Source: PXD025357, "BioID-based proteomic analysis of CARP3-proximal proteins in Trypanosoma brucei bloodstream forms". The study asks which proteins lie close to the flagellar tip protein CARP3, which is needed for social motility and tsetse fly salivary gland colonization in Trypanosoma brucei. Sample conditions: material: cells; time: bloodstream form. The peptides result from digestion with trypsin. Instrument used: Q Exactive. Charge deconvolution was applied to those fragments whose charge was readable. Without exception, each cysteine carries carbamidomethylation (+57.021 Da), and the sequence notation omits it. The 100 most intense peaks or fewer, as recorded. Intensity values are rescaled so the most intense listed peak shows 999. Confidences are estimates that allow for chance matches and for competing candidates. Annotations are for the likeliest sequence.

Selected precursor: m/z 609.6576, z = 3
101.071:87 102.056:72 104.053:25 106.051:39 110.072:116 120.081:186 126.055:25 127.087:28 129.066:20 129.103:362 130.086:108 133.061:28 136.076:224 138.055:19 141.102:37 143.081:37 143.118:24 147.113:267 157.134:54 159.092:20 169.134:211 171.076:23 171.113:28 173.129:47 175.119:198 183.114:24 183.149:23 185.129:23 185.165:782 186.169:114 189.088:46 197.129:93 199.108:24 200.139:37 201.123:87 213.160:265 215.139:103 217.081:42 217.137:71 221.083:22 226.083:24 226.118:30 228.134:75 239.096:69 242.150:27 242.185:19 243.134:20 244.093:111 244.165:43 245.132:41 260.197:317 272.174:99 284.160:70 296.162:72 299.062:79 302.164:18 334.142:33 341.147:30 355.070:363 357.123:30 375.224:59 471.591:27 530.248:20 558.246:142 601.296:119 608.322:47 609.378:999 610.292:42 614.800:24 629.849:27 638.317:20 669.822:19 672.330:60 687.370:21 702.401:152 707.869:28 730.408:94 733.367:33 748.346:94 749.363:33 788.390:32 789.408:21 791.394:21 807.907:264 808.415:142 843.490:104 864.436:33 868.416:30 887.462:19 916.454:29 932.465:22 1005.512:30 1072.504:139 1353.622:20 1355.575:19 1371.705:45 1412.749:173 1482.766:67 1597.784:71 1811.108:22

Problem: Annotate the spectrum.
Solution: [(101.071, "imm Q"), (129.103, "y1-H2O"), (130.086, "y1-NH3"), (147.113, "y1"), (185.165, "a2"), (186.169, "a2 iso1"), (213.160, "b2"), (242.185, "y2-H2O"), (260.197, "y2"), (375.224, "y3"), (730.408, "y6"), (807.907, "y14^2"), (808.415, "y14^2 iso1"), (843.490, "y7"), (864.436, "y15^2"), (1371.705, "y12"), (1482.766, "y13-NH3"), (1597.784, "y14-NH3")]

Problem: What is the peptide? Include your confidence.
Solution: VLDQNGDNKLNQLDLK, probability 0.99

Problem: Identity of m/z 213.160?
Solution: Identity of m/z 213.160: b2 - the first 2 residues (VL), charge 1+.

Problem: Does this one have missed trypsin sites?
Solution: 1 missed, following K9.

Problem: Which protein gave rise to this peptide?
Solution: FUN14 family (Tb06.4F7.90, Q586B6), residues 102 to 117.